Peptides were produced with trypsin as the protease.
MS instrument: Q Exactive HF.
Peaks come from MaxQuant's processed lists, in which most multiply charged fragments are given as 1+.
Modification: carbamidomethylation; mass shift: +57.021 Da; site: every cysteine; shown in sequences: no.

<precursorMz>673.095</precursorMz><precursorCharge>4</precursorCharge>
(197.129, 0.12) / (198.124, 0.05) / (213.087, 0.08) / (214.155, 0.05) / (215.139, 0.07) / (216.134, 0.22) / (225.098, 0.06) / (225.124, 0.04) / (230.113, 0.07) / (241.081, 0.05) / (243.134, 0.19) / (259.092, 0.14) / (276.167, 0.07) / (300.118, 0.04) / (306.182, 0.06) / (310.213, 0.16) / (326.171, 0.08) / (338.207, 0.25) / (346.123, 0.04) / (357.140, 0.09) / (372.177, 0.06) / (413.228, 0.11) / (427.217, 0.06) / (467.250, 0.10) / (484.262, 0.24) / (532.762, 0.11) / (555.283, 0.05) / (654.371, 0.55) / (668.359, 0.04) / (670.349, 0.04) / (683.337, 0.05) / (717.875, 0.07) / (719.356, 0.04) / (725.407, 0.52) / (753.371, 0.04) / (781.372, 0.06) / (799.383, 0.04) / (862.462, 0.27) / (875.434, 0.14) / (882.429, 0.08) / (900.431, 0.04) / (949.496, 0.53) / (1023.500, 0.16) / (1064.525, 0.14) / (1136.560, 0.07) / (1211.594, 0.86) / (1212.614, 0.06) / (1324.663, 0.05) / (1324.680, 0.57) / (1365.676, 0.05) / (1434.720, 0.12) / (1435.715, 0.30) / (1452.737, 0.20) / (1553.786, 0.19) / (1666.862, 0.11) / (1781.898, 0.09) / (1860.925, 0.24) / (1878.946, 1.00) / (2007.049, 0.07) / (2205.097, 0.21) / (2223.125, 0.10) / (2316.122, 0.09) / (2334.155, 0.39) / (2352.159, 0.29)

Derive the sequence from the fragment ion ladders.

With a charge of 4+, the precursor at m/z 673.095 amounts to 2688.351 Da as a neutral molecule.

Beginning at water plus a proton (19.018), read the y ions from the C-terminus:
y2 276.167: +257.149 = a gap that may be E + K, or R + T (this step gives no order)
y3 413.228: +137.061 = H
y4 484.262: +71.034 = A
y6 654.371: +170.109 = a gap that may be A + V, or G + L/I (this step gives no order)
y7 725.407: +71.036 = A
y8 862.462: +137.055 = H
y9 949.496: +87.034 = S
y10 1064.525: +115.029 = D
y11 1211.594: +147.069 = F
y12 1324.680: +113.086 = L/I
y13 1452.737: +128.057 = Q
y14 1553.786: +101.049 = T
y15 1666.862: +113.076 = L/I
y16 1781.898: +115.036 = D
y17 1878.946: +97.048 = P
y18 2007.049: +128.103 = K
y20 2223.125: +216.076 = a gap that may be D + T, or E + S (this step gives no order)
y21 2352.159: +129.034 = E
Step from the last y ion to MH+: 337.20 = unidentified residues

In the b series, reading runs from the N-terminus and begins at a proton (1.007):
b? 225.124: +224.117 = unidentified residues
b? 338.207: +113.083 = L/I
b? 467.250: +129.043 = E
b? 1023.500: +556.250 = unidentified residues
b? 1365.676: +342.176 = a gap that may be R + W (this step gives no order)

From these steps alone: [gap 224.117]LE[gap 216.076]KPDLTQLFDSHA[gap 170.109]AH[gap 257.149]. L stands for leucine or isoleucine, which have the same mass.

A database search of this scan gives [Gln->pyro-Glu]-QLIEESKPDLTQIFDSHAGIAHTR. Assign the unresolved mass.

The gap of 224.117 is [Gln->pyro-Glu]-QL, calculated 224.116.
The gap of 216.076 is ES, calculated 216.075.
The gap of 170.109 is GI, calculated 170.106.
The gap of 257.149 is TR, calculated 257.149.
Whole peptide: calculated 2688.351 Da, measured 2688.351.

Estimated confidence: 99%
Interpreted peaks:
1878.946,y17
1211.594,y11
1324.680,y12
654.371,y6
949.496,y9
725.407,y7
2334.155,y21-H2O
1435.715,y13-NH3
2352.159,y21
862.462,y8
338.207,b3
484.262,y4
1860.925,y17-H2O
216.134,internal SK
2205.097,y20-H2O
1452.737,y13
1553.786,y14
243.134,internal IE
310.213,a3
1023.500,b9
1064.525,y10
259.092,internal EE
1434.720,y13-H2O
197.129,a2
413.228,y3
532.762,y10^2
1666.862,y15
467.250,b4
2223.125,y20
1781.898,y16
326.171,internal PDL
213.087,internal PD
276.167,y2
2007.049,y18
230.113,internal TQ
215.139,internal LT
717.875,y13-H2O^2
372.177,internal IEE
225.098,internal SH
427.217,internal PDLT
555.283,internal PDLTQ
198.124,internal SK-H2O
241.081,internal EE-H2O
1365.676,b12
668.359,internal PDLTQI
346.123,internal EES
225.124,b2